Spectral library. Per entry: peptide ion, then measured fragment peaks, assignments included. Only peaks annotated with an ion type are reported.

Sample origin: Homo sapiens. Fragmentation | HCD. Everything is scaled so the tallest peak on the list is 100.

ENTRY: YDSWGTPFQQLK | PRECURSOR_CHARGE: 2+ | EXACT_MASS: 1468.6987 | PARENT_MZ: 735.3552
# m/z,abundance %,annotation
101.071,8,Q immonium
120.080,10,F immonium
129.102,58,y1-H2O+
130.086,9,y1-NH3+
136.075,79,Y immonium
147.112,20,y1+
159.091,54,W immonium
246.122,31,int SW-CO
251.101,35,a2+
274.118,28,int SW
279.096,64,b2+
348.115,8,b3-H2O+
366.129,27,b3+
373.185,19,int PFQ
388.255,11,y3+
501.242,22,int PFQQ
516.306,7,y4+
760.431,100,y6+
861.470,12,y7+
900.491,20,y8-H2O+
918.499,61,y8+
1104.568,20,y9+
//
How sure: secure, 99%

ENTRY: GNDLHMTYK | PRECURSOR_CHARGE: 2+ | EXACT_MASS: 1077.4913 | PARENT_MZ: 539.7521
# m/z,abundance %,annotation
110.071,44,H immonium
129.102,76,y1-H2O+
130.086,56,y1-NH3+
136.075,48,Y immonium
147.113,69,y1+
155.045,20,b2-NH3+
172.071,61,b2+
251.150,17,int LH
269.107,21,int HM
270.072,28,b3-NH3+
287.098,81,b3+
310.176,38,y2+
340.165,11,y5++
366.177,17,int DLH
396.708,27,y6++
411.224,44,y3+
454.222,9,y7++
509.243,20,a5+
511.243,10,y8++
531.241,33,precursor-NH3++
537.242,30,b5+
542.263,75,y4+
679.323,100,y5+
769.324,29,b7+
792.408,30,y6+
907.425,39,y7+
914.383,10,b8-H2O+
932.397,10,b8+
//
How sure: secure, 99%

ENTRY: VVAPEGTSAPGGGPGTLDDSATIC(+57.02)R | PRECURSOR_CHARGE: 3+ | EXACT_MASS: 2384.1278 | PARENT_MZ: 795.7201
# m/z,abundance %,annotation
171.149,20,a2+
175.119,9,y1+
199.144,43,b2+
227.102,9,int PE
269.124,9,int PGGG
270.181,20,b3+
335.149,20,y2+
385.172,12,int PEGT
448.233,14,y3+
543.241,16,int PEGTSA
549.281,34,y4+
596.268,7,y11-NH3++
620.319,21,y5+
644.303,12,y12-H2O++
653.309,28,y12++
654.345,7,b7+
707.350,31,y6+
741.379,7,b8+
778.362,16,y16-H2O++
787.368,70,y16++
812.415,35,b9+
822.378,37,y7+
919.393,8,y8-H2O+
937.404,100,y8+
1049.478,11,y22-H2O++
1050.487,54,y9+
1080.533,16,b13+
1151.536,10,y10+
1208.559,10,y11+
1305.609,8,y12+
//
How sure: secure, 99%

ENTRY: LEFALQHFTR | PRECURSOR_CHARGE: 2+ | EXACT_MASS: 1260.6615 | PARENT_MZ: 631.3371
# m/z,abundance %,annotation
110.071,10,H immonium
120.081,31,F immonium
175.118,16,y1+
215.139,63,a2+
219.112,7,int FA
242.149,6,int LQ
243.133,82,b2+
266.125,5,int QH
276.166,9,y2+
335.671,4,y5-H2O++
348.154,4,int EFA
390.201,32,b3+
401.219,15,y6++
423.232,28,y3+
436.738,19,y7++
461.237,27,b4+
510.273,74,y8++
560.293,76,y4+
565.787,18,y9-H2O++
574.794,6,y9++
575.298,7,y9++ isotope
671.329,6,y5-NH3+
688.352,84,y5+
801.436,81,y6+
855.444,7,y7-NH3+
872.472,79,y7+
1019.544,100,y8+
1148.587,22,y9+
//
How sure: secure, 99%